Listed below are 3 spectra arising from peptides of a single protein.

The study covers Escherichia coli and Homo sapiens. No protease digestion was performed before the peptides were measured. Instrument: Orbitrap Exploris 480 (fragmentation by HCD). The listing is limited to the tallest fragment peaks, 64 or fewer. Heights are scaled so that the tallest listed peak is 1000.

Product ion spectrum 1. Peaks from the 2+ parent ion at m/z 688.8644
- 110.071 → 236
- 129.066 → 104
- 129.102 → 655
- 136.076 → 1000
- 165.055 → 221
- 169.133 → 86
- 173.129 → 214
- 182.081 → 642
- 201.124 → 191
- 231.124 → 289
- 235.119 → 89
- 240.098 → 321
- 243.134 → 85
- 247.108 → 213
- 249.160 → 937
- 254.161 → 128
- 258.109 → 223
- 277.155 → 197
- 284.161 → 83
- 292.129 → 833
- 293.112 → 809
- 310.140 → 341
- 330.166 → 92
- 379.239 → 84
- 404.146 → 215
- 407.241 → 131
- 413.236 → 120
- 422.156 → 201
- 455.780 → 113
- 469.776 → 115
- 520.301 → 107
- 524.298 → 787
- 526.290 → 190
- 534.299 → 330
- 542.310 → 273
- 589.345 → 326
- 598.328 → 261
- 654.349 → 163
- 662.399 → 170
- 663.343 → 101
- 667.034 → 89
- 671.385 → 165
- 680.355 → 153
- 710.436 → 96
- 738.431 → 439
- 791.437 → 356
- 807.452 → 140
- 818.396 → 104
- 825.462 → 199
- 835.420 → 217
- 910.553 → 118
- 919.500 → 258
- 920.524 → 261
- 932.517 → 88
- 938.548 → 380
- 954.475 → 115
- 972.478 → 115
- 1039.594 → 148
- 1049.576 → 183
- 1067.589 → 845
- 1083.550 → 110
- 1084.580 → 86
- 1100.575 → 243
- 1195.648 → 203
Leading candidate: YIKHPVSLEQY
How sure: firm, 99%
Fragment assignments: 136.08 [immonium Y]; 249.16 [a_2]; 1067.59 [b_9]; 292.13 [y_2-H2O]; 293.11 [y_2-NH3]; 524.30 [b_4-H2O]; 182.08 [y_1]; 738.43 [b_6]; 938.55 [b_8]; 310.14 [y_2]; 534.30 [b_9²⁺]; 240.10 [int. EQ-H2O]; 542.31 [b_4]; 598.33 [b_10²⁺]; 1100.58 [y_9]; 110.07 [immonium H]; 258.11 [int. EQ]; 835.42 [y_7]; 173.13 [int. SL-CO]; 1195.65 [b_10]; 422.16 [y_3-NH3]; 825.46 [b_7]; 277.16 [b_2]; 201.12 [int. SL]; 526.29 [int. PVSLE]; 1049.58 [b_9-H2O]; 654.35 [int. PVSLEQ]; 680.36 [prec-NH3²⁺]; 1039.59 [a_9]; 807.45 [b_7-H2O]; 413.24 [b_7²⁺]; 910.55 [a_8]; 469.78 [b_8²⁺]; 954.48 [y_8-H2O]; 972.48 [y_8]; 1083.55 [y_9-NH3]; 818.40 [y_7-NH3]; 710.44 [a_6]; 330.17 [int. SLE]; 235.12 [int. HP]; 243.13 [int. LE]; 284.16 [int. PVS]

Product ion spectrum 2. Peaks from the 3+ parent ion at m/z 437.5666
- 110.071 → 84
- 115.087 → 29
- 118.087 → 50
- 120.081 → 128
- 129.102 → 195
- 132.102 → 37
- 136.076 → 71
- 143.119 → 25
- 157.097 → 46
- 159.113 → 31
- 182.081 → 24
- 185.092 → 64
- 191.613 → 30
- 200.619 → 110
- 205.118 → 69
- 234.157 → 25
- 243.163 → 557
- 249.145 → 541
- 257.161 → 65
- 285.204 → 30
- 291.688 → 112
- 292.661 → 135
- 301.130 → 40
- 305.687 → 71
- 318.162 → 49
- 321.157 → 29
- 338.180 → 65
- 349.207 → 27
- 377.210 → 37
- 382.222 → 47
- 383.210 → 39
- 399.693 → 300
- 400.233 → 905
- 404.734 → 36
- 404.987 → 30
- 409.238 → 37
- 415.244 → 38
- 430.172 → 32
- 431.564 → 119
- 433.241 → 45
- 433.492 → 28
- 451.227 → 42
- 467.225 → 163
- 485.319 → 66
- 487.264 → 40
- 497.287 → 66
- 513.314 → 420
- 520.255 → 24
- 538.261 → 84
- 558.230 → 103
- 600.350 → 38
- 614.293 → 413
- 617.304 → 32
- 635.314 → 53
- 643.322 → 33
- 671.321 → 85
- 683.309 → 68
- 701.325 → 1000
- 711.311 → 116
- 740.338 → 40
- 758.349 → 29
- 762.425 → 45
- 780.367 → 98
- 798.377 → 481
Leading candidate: RKDIPSFERY
How sure: firm, 99%
Fragment assignments: 701.33 [y_5]; 400.23 [b_3]; 798.38 [y_6]; 513.31 [b_4]; 614.29 [y_4]; 399.69 [y_6²⁺]; 467.23 [y_3]; 120.08 [immonium F]; 431.56 [prec-H2O³⁺]; 200.62 [b_3²⁺]; 780.37 [y_6-H2O]; 136.08 [immonium Y]; 305.69 [b_5²⁺]; 683.31 [y_5-H2O]; 485.32 [a_4]; 338.18 [y_2]; 257.16 [b_4²⁺]; 185.09 [int. PS]; 382.22 [b_3-H2O]; 157.10 [int. PS-CO]; 617.30 [int. PSFER]; 285.20 [b_2]; 191.61 [b_3-H2O²⁺]; 321.16 [y_2-NH3]; 349.21 [b_6²⁺]; 520.26 [int. SFER]; 182.08 [y_1]

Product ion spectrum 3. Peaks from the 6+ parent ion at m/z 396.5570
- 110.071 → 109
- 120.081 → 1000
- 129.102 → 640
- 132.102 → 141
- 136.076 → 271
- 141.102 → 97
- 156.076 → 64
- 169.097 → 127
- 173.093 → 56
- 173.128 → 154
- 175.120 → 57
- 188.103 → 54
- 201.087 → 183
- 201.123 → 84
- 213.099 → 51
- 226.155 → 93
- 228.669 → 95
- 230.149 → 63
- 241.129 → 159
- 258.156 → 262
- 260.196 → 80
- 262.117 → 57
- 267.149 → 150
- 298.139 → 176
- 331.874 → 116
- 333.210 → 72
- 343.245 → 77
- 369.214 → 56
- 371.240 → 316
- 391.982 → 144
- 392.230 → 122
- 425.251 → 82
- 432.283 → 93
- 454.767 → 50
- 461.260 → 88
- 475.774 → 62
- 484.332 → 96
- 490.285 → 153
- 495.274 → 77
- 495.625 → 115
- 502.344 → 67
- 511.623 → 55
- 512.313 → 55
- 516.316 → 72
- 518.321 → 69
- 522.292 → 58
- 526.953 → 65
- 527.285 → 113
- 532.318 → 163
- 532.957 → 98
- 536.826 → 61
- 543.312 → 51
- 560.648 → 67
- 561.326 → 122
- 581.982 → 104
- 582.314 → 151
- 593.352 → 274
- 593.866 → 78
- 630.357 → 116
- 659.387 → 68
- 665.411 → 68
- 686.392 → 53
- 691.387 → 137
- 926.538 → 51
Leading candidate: TRILFFNTPKKM[Oxidation]TDYAKKR
How sure: firm, 99%
Fragment assignments: 120.08 [immonium F]; 371.24 [b_3]; 136.08 [immonium Y]; 258.16 [b_2]; 241.13 [b_2-NH3]; 582.31 [y_14³⁺ 13C]; 691.39 [y_11²⁺]; 581.98 [y_14³⁺]; 532.96 [y_13³⁺]; 461.26 [y_11³⁺]; 343.25 [a_3]; 333.21 [y_5²⁺]; 659.39 [y_11-CH4SO²⁺]; 665.41 [y_5]; 502.34 [y_4]; 175.12 [y_1]

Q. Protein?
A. 26S proteasome non-ATPase regulatory subunit 8 (PSMD8, P48556, Homo sapiens).

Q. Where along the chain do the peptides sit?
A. RKDIPSFERY (158-167), YIKHPVSLEQY (225-235), TRILFFNTPKKMTDYAKKR (288-306).

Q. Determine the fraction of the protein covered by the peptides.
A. Coverage = 40/350 residues = 11%.